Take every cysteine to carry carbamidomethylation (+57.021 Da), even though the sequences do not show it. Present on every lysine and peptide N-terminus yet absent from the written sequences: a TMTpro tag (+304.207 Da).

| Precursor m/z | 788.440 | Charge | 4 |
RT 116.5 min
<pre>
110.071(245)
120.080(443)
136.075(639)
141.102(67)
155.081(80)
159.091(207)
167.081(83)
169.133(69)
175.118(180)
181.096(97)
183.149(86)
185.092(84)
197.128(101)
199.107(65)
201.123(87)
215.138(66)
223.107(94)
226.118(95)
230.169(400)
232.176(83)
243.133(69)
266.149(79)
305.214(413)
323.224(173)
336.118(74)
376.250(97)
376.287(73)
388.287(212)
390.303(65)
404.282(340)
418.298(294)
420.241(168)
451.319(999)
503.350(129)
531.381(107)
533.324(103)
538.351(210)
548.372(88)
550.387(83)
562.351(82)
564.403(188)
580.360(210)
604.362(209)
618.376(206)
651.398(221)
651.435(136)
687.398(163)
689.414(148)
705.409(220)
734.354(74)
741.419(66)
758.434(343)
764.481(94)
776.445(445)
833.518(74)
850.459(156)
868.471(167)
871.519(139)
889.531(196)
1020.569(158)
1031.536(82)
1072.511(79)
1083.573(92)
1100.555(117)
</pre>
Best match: VVDASIMPSVVSGNLNAPTVMIAEK
Conf.: probable, 90%
Competing matches: n/a
Calculated monoisotopic mass: 3149.7325 Da | Bond coverage: 11 of 24 | Species: Mus musculus | Observed mass: 3149.731 Da
Assigned peaks: {"whole tag": 305.214, "a1": 376.287, "b1": 404.282, "y1": 451.319, "b2": 503.350, "y2-18": 562.351, "y2": 580.360, "b3": 618.376, "y3": 651.398, "b4": 689.414, "b5-18": 758.434, "y4": 764.481, "b5": 776.445, "b6-18": 871.519, "b6": 889.531, "b7": 1020.569}
Probable co-eluting peptide: DLATYYSYGDFLLSK, charge 3, m/z 788.76; its peaks: b2 533.324, y2 538.351, b3 604.362, y3 651.435, b4 705.409, b5 868.471, b6 1031.536

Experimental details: organism=Mus musculus. Cleaved with trypsin. Mass spectrometer: Orbitrap Fusion Lumos.